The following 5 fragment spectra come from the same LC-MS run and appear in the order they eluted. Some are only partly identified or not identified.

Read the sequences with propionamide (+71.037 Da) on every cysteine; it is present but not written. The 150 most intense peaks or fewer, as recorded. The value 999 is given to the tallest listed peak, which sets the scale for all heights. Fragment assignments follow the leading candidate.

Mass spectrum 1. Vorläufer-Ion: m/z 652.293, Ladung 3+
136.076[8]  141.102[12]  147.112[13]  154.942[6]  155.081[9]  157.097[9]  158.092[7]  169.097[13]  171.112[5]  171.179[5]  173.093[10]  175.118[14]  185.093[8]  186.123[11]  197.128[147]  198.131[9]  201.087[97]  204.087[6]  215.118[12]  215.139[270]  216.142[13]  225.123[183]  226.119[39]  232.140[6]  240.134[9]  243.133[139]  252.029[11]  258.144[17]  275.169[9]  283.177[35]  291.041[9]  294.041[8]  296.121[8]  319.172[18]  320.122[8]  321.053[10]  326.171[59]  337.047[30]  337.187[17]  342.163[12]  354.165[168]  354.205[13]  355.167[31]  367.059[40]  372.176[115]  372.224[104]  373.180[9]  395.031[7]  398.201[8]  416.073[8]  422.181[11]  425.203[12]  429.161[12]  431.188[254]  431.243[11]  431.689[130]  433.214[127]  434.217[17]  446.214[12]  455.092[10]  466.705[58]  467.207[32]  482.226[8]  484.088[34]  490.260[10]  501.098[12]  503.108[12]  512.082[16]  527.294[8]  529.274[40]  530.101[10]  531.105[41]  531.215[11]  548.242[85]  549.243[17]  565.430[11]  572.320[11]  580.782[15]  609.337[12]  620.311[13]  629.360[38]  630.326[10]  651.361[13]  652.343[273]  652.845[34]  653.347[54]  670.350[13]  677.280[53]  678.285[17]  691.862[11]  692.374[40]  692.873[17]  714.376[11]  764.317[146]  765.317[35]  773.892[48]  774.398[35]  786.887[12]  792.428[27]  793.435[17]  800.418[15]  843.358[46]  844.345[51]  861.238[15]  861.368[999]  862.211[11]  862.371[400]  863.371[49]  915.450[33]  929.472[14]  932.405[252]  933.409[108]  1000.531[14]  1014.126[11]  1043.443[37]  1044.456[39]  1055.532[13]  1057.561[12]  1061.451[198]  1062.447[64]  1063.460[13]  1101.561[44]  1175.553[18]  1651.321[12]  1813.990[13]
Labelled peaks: none
Candidate sequences: unassigned

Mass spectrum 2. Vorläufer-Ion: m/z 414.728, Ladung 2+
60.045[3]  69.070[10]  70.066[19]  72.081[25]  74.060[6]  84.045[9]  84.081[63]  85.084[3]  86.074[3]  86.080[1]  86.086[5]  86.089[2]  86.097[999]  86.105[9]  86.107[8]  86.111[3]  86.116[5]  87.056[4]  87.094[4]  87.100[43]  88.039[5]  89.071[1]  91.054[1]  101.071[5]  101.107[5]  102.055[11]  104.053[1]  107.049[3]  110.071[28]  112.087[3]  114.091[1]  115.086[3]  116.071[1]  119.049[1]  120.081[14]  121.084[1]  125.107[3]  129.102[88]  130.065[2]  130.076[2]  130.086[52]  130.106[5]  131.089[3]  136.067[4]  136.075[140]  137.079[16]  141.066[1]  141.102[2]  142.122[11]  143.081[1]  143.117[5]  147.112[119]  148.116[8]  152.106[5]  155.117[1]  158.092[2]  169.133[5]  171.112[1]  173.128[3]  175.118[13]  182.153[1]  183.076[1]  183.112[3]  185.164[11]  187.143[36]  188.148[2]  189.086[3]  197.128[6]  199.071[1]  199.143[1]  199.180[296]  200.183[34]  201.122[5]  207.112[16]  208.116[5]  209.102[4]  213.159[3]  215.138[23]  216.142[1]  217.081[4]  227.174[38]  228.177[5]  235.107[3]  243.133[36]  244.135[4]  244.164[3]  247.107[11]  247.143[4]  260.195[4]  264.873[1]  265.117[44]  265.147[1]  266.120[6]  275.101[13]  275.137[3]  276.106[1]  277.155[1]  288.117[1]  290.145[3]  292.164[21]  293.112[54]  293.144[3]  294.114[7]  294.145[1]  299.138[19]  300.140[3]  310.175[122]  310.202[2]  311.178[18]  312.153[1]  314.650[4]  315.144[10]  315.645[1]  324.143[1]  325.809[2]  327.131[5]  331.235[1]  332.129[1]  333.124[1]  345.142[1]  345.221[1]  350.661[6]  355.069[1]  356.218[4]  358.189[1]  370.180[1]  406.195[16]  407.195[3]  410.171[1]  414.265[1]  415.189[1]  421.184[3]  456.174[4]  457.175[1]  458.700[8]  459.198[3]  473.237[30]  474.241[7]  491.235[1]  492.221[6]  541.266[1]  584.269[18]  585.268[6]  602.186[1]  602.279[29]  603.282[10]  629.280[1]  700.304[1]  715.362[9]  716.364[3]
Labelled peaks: 147.112 y1 +K; 244.164 y2 +P; 473.237 y5 +GDG; 602.279 y6 +E; 715.362 y7 +L; 358.189 y7++; 227.174 b2 +LL; 356.218 b3 +E; 129.102 y1-H2O; 130.086 y1-NH3; 584.269 y6-H2O; 199.180 a2; 215.138 int(LE-CO); 243.133 int(LE); 327.131 int(GDGP); 70.066 P immonium; 84.045 E-H2O immonium; 84.081 K-NH3 immonium; 86.097 L/I immonium; 88.039 D immonium; 101.107 K immonium; 102.055 E immonium; 85.084 K-NH3 immonium isotope; 131.089 y1-NH3 isotope; 148.116 y1 isotope; 200.183 a2 isotope; 216.142 int(LE-CO) isotope; 228.177 b2 isotope; 244.135 int(LE) isotope; 474.241 y5 isotope; 585.268 y6-H2O isotope; 603.282 y6 isotope; 716.364 y7 isotope
Candidate sequences:
#1 LLEGDGPK: weak, 40%

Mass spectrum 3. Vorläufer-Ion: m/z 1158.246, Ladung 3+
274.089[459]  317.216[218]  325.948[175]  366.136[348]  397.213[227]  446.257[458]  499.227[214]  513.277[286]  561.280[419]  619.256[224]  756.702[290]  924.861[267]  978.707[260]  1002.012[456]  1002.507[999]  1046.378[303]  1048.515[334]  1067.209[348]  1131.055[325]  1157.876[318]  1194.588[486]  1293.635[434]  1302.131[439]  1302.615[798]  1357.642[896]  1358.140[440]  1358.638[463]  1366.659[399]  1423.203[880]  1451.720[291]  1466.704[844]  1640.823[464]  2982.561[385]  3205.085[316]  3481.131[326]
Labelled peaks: 317.216 y3 +LGK; 446.257 y4 +E; 561.280 y5 +D; 1194.588 y12; 1640.823 y16; 1002.012 y19++ +PQH; 1131.055 y21++ +EQ(+0.98); 1302.615 y24++ +EVD; 1366.659 y25++ +Q; 1423.203 y26++ +L; 1466.704 y27++ +S; 1293.635 y24-H2O++; 1357.642 y25-H2O++; 1002.507 y19++ isotope; 1358.140 y25-H2O++ isotope; 1358.638 y25-H2O++ 2nd isotope
Candidate sequences:
#1 WSGPLSLQEVDEQ(+0.98)PQHPLHVTYAGAAVDELGK: weak, 45%
#2 WSGPLSLQEVDEQPQ(+0.98)HPLHVTYAGAAVDELGK: very weak, 35%
#3 WSGPLSLQ(+0.98)EVDEQPQHPLHVTYAGAAVDELGK: very weak, 5%

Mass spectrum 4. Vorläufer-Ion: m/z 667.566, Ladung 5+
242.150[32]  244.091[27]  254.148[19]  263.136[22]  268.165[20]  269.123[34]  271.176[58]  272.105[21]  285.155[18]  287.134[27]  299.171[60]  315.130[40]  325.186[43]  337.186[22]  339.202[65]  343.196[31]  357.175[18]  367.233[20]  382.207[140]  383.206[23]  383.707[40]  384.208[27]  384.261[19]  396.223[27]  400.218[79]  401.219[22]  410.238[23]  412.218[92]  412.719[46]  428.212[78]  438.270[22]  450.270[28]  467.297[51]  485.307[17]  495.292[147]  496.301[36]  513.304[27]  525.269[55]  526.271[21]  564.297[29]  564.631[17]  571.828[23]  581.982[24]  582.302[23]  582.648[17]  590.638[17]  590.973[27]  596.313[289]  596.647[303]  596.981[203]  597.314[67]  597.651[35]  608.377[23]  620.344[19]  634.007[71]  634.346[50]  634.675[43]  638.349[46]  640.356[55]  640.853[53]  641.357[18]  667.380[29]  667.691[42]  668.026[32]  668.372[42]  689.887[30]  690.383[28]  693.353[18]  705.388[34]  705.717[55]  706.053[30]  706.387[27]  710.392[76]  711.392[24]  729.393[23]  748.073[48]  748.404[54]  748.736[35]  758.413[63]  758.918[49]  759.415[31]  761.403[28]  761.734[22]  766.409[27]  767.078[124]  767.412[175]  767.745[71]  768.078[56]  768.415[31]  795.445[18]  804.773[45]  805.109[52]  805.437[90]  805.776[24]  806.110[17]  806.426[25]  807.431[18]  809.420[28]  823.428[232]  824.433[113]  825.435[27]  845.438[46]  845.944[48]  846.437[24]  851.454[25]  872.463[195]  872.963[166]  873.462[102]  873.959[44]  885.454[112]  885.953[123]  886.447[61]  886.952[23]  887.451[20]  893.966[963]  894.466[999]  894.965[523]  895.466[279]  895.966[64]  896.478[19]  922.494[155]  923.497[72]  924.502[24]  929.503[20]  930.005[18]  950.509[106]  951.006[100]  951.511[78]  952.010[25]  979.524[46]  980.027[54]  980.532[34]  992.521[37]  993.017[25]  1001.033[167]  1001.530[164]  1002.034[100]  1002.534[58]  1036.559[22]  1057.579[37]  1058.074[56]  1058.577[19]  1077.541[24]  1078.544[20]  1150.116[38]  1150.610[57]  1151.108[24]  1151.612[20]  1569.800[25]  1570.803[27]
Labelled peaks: 710.392 y6; 571.828 y9++ +YLR; 640.356 y10++ +H; 689.887 y11++ +V; 758.413 y12++ +H; 845.438 y13++ +C; 893.966 y14++ +P; 596.313 y14+++; 950.509 y15++ +I; 634.007 y15+++; 1001.033 y16++ +T; 1057.579 y17++ +L; 705.388 y17+++; 748.073 y19+++ +GA; 1150.116 y20++ +G; 767.078 y20+++; 804.773 y21+++ +L; 242.150 b3 +IAG; 357.175 b4 +D; 428.212 b5 +A; 525.269 b6 +P; 638.349 b7 +L; 766.409 b8 +Q; 823.428 b9 +G; 922.494 b10 +V; 885.454 y14-NH3++; 992.521 y16-NH3++; 620.344 b7-H2O; 400.218 a5; 244.091 int(AGD); 272.105 int(PC); 285.155 int(QGV); 299.171 int(LQG); 315.130 int(AGDA); 339.202 int(PLQ); 343.196 int(GALT); 396.223 int(PLQG); 410.238 int(APLQ); 495.292 int(PLQGV); 608.377 int(PLQGVL); 401.219 a5 isotope; 496.301 int(PLQGV) isotope; 526.271 b6 isotope; 596.647 y14+++ isotope; 596.981 y14+++ 2nd isotope; 597.314 y14+++ 3rd isotope; 634.346 y15+++ isotope; 634.675 y15+++ 2nd isotope; 640.853 y10++ isotope; 641.357 y10++ 2nd isotope; 690.383 y11++ isotope; 705.717 y17+++ isotope; 706.053 y17+++ 2nd isotope; 706.387 y17+++ 3rd isotope; 711.392 y6 isotope; 748.404 y19+++ isotope; 748.736 y19+++ 2nd isotope; 758.918 y12++ isotope; 759.415 y12++ 2nd isotope; 767.412 y20+++ isotope; 767.745 y20+++ 2nd isotope; 768.078 y20+++ 3rd isotope; 805.109 y21+++ isotope; 805.437 y21+++ 2nd isotope; 805.776 y21+++ 3rd isotope; 824.433 b9 isotope; 825.435 b9 2nd isotope; 845.944 y13++ isotope; 885.953 y14-NH3++ isotope; 886.447 y14-NH3++ 2nd isotope; 886.952 y14-NH3++ 3rd isotope; 894.466 y14++ isotope; 894.965 y14++ 2nd isotope; 895.466 y14++ 3rd isotope; 923.497 b10 isotope; 924.502 b10 2nd isotope; 951.006 y15++ isotope; 951.511 y15++ 2nd isotope; 952.010 y15++ 3rd isotope; 993.017 y16-NH3++ isotope; 1001.530 y16++ isotope; 1002.034 y16++ 2nd isotope; 1002.534 y16++ 3rd isotope; 1058.074 y17++ isotope; 1058.577 y17++ 2nd isotope; 1150.610 y20++ isotope; 1151.108 y20++ 2nd isotope; 1151.612 y20++ 3rd isotope
Candidate sequences:
#1 IAGDAPLQGVLGGALTIPCHVHYLRPPPSR(+0.98)R: weak, 50%
#2 IAGDAPLQGVLGGALTIPCHVHYLRPPPSRR(+0.98): very weak, 25%

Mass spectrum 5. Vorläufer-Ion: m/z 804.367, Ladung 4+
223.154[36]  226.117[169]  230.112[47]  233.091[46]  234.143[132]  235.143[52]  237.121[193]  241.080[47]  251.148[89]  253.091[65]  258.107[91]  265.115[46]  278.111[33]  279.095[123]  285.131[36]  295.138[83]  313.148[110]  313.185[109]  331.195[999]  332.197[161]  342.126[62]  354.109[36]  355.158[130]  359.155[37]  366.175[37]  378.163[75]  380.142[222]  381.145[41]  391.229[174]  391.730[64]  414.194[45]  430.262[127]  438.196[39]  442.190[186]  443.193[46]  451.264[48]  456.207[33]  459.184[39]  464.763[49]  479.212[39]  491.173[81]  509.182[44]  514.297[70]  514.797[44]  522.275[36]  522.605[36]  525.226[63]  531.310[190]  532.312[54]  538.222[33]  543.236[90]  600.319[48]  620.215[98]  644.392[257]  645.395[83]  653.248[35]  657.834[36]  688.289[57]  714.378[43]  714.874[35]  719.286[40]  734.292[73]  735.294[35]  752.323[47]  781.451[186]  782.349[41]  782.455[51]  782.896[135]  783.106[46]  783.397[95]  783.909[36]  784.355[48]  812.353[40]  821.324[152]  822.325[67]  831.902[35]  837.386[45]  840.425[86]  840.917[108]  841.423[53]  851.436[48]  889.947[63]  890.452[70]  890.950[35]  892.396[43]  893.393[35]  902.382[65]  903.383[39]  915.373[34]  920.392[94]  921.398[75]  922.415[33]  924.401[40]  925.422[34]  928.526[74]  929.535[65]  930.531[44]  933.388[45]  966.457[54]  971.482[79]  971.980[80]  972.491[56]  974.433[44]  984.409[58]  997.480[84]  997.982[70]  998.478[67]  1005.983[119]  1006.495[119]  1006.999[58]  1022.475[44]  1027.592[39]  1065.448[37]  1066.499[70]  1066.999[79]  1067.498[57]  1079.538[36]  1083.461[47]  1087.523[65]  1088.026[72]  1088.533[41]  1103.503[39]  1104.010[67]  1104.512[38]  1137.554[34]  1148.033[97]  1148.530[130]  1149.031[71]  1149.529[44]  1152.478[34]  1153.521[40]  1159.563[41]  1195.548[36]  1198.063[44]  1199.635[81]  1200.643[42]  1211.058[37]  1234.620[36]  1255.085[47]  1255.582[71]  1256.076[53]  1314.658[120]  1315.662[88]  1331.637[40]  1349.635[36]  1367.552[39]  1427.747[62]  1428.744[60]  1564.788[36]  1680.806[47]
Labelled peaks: none
Candidate sequences: not identified

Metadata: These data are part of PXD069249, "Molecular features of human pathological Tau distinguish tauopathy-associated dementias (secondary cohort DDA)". Sample organism: Homo sapiens. Pathological Tau was isolated from post-mortem brain tissue of people with different tauopathies to find disease-specific molecular features. This subset compares progressive supranuclear palsy, corticobasal degeneration and Pick's disease in one brain region (Brodmann area 39). The sample: material: brain tissue, Brodmann area 39; extract: sarkosyl-insoluble fraction; clinical group: progressive supranuclear palsy. The protease here was trypsin. Instrument: Q Exactive HF; fragmentation: HCD.